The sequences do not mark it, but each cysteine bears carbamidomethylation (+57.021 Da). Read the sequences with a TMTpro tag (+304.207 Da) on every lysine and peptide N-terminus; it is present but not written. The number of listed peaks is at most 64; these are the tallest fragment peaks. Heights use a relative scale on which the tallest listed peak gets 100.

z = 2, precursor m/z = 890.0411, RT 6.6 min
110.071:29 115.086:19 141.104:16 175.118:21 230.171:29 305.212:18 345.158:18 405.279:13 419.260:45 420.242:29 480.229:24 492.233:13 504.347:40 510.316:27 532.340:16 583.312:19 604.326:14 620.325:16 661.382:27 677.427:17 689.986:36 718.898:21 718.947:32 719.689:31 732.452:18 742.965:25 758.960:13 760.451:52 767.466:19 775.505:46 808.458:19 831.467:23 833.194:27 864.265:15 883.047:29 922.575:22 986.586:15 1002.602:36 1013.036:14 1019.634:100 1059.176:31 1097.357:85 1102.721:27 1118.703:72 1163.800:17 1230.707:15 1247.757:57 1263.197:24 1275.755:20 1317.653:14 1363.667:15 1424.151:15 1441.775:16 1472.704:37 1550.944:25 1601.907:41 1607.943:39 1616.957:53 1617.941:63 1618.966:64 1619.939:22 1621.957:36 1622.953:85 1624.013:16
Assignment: NIEVPFKPAR (firm)
Mods: only the fixed ones | Elemental formula: C70[13C]14H137N17[15N]4O20 | Calculated mass: 1778.0700 Da | Matched intensity: 36% | Species: Homo sapiens | Residues whose order the peaks leave open: none
Ion assignments:
1019.634,y6+
1118.703,y7+
1247.757,y8+
760.451,b4+
775.505,y4+
419.260,b1+
504.347,a2+
1002.602,y6-NH3+
718.947,b7++
661.382,b3+
510.316,y6++
922.575,y5+
175.118,y1+
767.466,b8++
305.212,intact tag
732.452,a4+
677.427,internal-PFK
532.340,b2+
1230.707,y8-NH3+
758.960,b8-NH3++

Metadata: Organism of origin: Homo sapiens. Protease used: trypsin. Peptides were fragmented with HCD and the spectra were recorded on Orbitrap Astral.